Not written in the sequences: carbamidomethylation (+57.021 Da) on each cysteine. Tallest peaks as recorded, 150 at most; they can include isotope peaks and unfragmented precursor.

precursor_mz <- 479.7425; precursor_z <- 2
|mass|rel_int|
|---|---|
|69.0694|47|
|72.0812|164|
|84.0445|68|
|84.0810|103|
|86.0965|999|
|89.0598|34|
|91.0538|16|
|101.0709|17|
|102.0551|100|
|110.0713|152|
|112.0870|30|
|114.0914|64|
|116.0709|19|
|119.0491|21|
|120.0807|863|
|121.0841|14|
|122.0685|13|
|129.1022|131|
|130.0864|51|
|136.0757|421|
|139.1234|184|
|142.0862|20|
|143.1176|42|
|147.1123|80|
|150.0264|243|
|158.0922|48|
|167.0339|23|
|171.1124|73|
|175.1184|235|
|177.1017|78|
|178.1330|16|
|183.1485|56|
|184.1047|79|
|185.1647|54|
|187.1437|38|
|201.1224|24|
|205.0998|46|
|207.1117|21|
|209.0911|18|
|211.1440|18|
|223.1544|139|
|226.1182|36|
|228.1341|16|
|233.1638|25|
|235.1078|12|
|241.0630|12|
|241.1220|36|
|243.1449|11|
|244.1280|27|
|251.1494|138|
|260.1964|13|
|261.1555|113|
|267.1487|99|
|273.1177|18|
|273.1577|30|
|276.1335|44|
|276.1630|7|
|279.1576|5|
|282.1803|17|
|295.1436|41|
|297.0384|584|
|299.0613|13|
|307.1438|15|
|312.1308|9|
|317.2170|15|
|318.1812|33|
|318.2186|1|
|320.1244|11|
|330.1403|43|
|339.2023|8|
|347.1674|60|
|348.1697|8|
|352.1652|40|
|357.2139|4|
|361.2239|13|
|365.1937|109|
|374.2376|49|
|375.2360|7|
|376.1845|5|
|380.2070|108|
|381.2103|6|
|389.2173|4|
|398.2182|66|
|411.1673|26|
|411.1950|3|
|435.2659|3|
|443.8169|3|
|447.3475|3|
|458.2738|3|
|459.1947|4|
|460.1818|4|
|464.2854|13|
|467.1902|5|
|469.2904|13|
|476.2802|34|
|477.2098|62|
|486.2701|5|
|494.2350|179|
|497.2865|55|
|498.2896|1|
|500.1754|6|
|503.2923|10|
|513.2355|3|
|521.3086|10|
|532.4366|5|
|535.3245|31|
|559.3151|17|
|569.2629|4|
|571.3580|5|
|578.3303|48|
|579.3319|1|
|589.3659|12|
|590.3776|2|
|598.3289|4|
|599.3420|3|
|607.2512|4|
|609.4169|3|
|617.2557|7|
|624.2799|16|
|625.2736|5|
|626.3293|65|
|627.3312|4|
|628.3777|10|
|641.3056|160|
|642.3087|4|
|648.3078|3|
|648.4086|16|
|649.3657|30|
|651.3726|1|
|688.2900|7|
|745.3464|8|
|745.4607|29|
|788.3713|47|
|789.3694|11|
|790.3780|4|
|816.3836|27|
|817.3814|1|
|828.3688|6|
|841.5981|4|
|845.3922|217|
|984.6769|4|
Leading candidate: IGFFFGDR (0.99)
Modifications: none
Elemental formula: C47H63N11O11
Precursor error: -0.4 ppm
Bonds covered: 6 of 7
Protein's organism: Schistosoma mansoni
Fragment assignments:
ion	m/z
y1 +R	175.1184
y3 +GD	347.1674
y4 +F	494.2350
y5 +F	641.3056
y6 +F	788.3713
y7 +G	845.3922
b2 +IG	171.1124
b3 +F	318.1812
y1-NH3	158.0922
y2-NH3	273.1177
y3-NH3	330.1403
y4-NH3	477.2098
y5-NH3	624.2799
y7-NH3	828.3688
a2	143.1176
internal-FGD	320.1244
internal-GFF	352.1652
internal-FFGD	467.1902
immonium L/I	86.0965
immonium R-NH3	112.0870
immonium F	120.0807
immonium F isotope	121.0841
y3 isotope	348.1697
y5 isotope	642.3087
y6 isotope	789.3694
y6 2nd isotope	790.3780

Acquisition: organism=Schistosoma mansoni. Conditions of this sample: material: male head; time: adult, 45 days after mouse infection; sex: male. The enzyme used for digestion was trypsin.